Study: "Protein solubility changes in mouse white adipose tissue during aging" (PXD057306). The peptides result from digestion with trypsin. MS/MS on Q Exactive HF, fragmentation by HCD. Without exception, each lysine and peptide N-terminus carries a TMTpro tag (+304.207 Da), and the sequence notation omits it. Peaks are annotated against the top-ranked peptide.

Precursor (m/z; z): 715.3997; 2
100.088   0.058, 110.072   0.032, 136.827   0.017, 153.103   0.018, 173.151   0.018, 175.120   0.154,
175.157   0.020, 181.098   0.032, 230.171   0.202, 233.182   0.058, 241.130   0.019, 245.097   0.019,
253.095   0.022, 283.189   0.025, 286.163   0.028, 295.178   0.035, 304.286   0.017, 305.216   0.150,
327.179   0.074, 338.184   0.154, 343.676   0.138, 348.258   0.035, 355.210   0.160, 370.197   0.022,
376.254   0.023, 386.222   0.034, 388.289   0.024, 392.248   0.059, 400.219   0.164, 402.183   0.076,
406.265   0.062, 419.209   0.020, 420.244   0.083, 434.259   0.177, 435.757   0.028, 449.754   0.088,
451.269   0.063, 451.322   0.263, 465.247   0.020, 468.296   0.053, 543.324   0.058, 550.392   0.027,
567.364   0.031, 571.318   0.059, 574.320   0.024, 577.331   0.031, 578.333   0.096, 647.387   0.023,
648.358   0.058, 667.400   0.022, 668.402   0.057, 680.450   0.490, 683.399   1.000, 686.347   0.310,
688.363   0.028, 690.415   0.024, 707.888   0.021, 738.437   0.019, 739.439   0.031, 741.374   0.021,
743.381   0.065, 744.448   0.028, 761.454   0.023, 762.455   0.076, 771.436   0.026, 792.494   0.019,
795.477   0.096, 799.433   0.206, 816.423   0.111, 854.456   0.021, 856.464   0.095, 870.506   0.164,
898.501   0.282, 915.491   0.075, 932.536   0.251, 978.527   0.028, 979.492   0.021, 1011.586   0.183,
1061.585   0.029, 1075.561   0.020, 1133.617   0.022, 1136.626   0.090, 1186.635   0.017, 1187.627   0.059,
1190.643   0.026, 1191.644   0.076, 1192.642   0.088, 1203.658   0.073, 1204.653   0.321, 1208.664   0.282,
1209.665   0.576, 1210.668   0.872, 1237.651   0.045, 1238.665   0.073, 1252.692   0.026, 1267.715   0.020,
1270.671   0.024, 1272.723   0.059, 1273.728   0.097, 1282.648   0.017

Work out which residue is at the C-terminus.
Arginine (R).

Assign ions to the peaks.
175.120  y1
419.209  y3
744.448  y6
434.259  b1
571.318  b2
686.347  b3
799.433  b4
400.219  b4++
898.501  b5
449.754  b5++
1011.586  b6
355.210  y3-CH4SO
402.183  y3-NH3
468.296  y4-CH4SO
567.364  y5-CH4SO
680.450  y6-CH4SO
795.477  y7-CH4SO
932.536  y8-CH4SO
978.527  y8-H2O
406.265  a1
543.324  a2
771.436  a4
870.506  a5
683.399  precursor-CH4SO++
465.247  HDLV internal
110.072  Imm-H
305.216  cleaved tag

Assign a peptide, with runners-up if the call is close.
* EHDLVLPM[Oxidation]R (secure)

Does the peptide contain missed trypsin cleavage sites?
Missed cleavages: none.

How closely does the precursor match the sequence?
From the calculated m/z, 715.3933, an error of +9.0 ppm follows.

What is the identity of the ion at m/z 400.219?
The ion observed at m/z 400.219 is b4++. It represents the first 4 residues (EHDL), charge 2+.

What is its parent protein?
Fatty acid synthase (Fasn, P19096), residues 2163 to 2171.